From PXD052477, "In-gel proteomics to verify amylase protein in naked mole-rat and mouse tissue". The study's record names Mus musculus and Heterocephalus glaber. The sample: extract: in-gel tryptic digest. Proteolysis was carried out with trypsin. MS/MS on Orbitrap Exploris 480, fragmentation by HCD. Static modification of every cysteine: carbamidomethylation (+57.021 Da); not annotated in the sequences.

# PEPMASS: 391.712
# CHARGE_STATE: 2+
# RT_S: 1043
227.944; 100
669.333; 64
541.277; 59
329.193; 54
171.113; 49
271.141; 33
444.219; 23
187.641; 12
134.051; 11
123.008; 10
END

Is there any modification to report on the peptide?
No, none.

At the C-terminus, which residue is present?
Arginine (R).

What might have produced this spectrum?
* LGAPDGPR (0.99)

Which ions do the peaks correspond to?
171.11 is b2, 271.14 is y5++, 329.19 is y3, 444.22 is y4, 541.28 is y5, 669.33 is y7

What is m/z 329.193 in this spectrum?
The identity of the m/z 329.193 peak is y3: the last 3 residues (GPR), charge 1+.